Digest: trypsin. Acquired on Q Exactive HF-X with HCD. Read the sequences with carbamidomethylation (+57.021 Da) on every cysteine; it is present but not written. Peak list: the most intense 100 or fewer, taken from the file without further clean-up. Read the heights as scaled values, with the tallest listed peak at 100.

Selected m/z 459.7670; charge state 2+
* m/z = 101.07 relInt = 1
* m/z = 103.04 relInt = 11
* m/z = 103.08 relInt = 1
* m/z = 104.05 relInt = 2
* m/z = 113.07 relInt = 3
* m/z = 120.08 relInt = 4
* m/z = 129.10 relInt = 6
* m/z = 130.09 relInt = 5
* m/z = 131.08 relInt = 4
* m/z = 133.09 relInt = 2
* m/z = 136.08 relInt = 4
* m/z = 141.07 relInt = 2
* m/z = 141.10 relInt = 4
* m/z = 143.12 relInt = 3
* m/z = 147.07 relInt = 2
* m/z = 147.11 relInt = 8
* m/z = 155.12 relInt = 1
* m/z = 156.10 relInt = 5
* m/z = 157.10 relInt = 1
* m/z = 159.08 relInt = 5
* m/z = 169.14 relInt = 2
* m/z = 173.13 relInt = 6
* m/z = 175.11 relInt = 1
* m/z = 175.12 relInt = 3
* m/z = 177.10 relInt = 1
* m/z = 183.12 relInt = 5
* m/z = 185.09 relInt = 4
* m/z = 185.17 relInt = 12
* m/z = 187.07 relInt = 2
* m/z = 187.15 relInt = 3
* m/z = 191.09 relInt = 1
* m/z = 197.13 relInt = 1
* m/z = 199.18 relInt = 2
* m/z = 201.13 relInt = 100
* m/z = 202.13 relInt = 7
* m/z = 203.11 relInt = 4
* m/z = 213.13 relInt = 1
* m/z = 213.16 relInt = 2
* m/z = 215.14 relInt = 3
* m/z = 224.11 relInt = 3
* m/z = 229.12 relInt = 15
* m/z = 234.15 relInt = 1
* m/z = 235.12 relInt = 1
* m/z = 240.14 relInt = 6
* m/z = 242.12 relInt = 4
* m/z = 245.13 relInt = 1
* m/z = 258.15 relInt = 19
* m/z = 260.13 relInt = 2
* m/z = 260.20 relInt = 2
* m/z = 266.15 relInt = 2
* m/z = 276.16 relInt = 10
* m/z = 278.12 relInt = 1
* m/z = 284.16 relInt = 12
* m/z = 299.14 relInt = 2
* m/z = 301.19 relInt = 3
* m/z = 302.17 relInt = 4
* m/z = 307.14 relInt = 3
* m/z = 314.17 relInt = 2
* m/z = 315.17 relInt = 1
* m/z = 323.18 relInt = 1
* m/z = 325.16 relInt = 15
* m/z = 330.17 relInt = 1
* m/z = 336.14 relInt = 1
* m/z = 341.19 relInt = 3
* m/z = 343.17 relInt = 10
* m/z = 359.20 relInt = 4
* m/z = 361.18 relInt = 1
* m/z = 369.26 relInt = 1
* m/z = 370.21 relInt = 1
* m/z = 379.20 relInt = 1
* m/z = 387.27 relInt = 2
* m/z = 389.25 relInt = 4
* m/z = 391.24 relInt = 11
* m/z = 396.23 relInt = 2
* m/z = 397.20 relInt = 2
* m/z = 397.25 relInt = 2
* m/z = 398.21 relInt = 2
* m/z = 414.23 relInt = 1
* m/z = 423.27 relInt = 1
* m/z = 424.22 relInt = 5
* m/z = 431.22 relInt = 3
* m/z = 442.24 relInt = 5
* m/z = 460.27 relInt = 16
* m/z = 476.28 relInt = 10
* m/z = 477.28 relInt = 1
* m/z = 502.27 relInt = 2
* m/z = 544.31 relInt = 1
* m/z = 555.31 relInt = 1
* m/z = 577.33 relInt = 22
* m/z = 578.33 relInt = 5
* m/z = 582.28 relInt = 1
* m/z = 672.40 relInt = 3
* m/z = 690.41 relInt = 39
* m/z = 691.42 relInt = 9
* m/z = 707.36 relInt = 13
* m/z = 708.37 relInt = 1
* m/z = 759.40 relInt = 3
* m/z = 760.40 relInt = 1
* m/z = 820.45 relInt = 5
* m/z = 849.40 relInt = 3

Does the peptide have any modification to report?
Nope.

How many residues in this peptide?
8 residues in total.

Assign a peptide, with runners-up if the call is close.
DIITSIEK 99%

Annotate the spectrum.
147.11 is y1 +K, 276.16 is y2 +E, 389.25 is y3 +I, 476.28 is y4 +S, 577.33 is y5 +T, 690.41 is y6 +I, 229.12 is b2 +DI, 129.10 is y1-H2O, 130.09 is y1-NH3, 258.15 is y2-H2O, 672.40 is y6-H2O, 201.13 is a2, 187.15 is internal-IT-CO, 197.13 is internal-IT-H2O, 215.14 is internal-IT, 284.16 is internal-ITS-H2O, 302.17 is internal-ITS, 330.17 is internal-SIE, 431.22 is internal-TSIE, 202.13 is a2 isotope, 477.28 is y4 isotope, 578.33 is y5 isotope, 691.42 is y6 isotope

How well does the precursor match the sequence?
The mass error is +13.6 ppm, as the calculated m/z is 459.7608.

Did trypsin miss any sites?
No.

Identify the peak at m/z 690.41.
The ion y6 gives the peak at m/z 690.41; it corresponds to the last 6 residues (ITSIEK), charge 1+.

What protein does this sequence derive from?
PD-(D/E)XK motif protein (MX635_10175, A0AAW8REZ8, Carnobacterium divergens), residues 83 to 90.